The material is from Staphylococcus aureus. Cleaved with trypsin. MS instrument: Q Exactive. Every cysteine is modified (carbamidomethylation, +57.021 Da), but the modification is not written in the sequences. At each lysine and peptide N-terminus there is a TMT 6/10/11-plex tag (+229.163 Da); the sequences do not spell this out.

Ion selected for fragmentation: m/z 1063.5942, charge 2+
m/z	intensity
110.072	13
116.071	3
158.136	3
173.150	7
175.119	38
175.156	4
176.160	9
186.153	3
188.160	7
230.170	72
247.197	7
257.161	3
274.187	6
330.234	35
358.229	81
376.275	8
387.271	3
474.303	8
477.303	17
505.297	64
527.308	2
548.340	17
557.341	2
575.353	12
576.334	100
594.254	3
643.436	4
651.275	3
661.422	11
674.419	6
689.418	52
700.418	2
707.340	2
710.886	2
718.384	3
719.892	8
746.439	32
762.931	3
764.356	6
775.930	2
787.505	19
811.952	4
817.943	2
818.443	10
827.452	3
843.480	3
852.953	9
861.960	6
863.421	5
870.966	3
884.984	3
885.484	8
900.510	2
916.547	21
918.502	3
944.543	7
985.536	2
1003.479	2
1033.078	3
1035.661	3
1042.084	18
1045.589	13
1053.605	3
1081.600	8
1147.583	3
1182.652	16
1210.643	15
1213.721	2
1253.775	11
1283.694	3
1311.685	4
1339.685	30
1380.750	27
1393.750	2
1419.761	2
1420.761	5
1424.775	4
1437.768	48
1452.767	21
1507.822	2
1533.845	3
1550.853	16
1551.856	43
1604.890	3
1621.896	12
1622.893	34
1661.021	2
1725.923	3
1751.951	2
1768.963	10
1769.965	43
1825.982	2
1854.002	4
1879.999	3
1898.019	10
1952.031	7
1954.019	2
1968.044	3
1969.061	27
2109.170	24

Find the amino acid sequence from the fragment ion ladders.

The neutral mass calculated from the precursor m/z 1063.5942 and charge 2+ is 2125.174 Da.

y ions in order from the C-terminus, measured from water plus a proton (19.018):
y1 175.119: +156.101 = R
y2 274.187: +99.068 = V
y3 387.271: +113.084 = L/I
y4 474.303: +87.032 = S
y5 575.353: +101.050 = T
y6 674.419: +99.066 = V
y7 787.505: +113.086 = L/I
y8 916.547: +129.042 = E
y9 1045.589: +129.042 = E
y10 1182.652: +137.063 = H
y11 1283.694: +101.042 = T
y12 1380.750: +97.056 = P
y13 1437.768: +57.018 = G
y14 1550.853: +113.085 = L/I
y15 1621.896: +71.043 = A
y16 1768.963: +147.067 = F
MH+ - last y ion: 357.22 = Q with the terminal +229.16

The b ladder begins at 1.007 (a proton) and is read from the N-terminus:
b1 358.229: +357.222 = Q with the terminal +229.16
b2 505.297: +147.068 = F
b3 576.334: +71.037 = A
b4 689.418: +113.084 = L/I
b5 746.439: +57.021 = G
b7 944.543: +198.104 = a mass that would fit P + T
b8 1081.600: +137.057 = H
b9 1210.643: +129.043 = E
b10 1339.685: +129.042 = E
b11 1452.767: +113.082 = L/I

We match the spectrum to QFALGPTHEELVTSIVR, calculated mass 2125.173 Da. Telling L from I takes more than these masses.

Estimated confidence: 0.99
Ion assignments:
m/z 576.33: b3
m/z 358.23: b1
m/z 230.17: tag ion
m/z 505.30: b2
m/z 689.42: b4
m/z 1437.77: y13
m/z 175.12: y1
m/z 330.23: a1
m/z 746.44: b5
m/z 1339.69: b10
m/z 1380.75: y12
m/z 1452.77: b11
m/z 916.55: y8
m/z 787.51: y7
m/z 548.34: a3
m/z 477.30: a2
m/z 1182.65: y10
m/z 1550.85: y14
m/z 1210.64: b9
m/z 1045.59: y9
m/z 110.07: imm. H
m/z 575.35: y5
m/z 1621.90: y15
m/z 661.42: a4
m/z 1768.96: y16
m/z 1081.60: b8
m/z 474.30: y4
m/z 944.54: b7
m/z 674.42: y6
m/z 274.19: y2
m/z 1424.78: a11
m/z 1311.69: a10
m/z 1283.69: y11
m/z 257.16: y2-NH3
m/z 387.27: y3
m/z 884.98: y16^2
m/z 1053.61: a8
m/z 594.25: int(PTHEE)
m/z 1419.76: y13-H2O
m/z 817.94: b13-H2O^2
m/z 557.34: y5-H2O
m/z 707.34: int(PTHEEL)
m/z 775.93: y14^2